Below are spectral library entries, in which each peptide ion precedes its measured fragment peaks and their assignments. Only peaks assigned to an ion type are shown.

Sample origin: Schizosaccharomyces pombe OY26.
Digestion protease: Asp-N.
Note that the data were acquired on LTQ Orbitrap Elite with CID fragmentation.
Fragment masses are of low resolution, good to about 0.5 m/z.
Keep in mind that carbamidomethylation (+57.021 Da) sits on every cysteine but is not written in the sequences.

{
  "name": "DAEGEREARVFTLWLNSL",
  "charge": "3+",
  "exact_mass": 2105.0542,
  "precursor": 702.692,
  "m_z": [446.2,632.5,659.3,737.9,787.3,831.3,887.4,944.4],
  "abundance": [26,73,646,179,25,1000,242,102],
  "annotation": ["y4","y5","b17^3+","b13^2+","b7","b14^2+","b15^2+","b16^2+"]
}
Probability: 99%

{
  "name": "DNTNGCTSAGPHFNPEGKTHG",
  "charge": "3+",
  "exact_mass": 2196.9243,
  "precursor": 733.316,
  "m_z": [230.1,499.4,502.3,611.2,628.2,639.2,645.1,646.0,675.1,680.5,695.2,768.7,849.1,877.7,934.4],
  "abundance": [61,59,48,159,55,384,173,87,329,74,91,249,281,1000,448],
  "annotation": ["b2","y5","b5","y11^2+ or y6-NH3","y6","y12^2+","b6-NH3","b6-NH3 M+1","y13^2+","b13^2+","y20^3+","y15^2+","y16^2+","y17^2+","y18^2+"]
}
Probability: 99%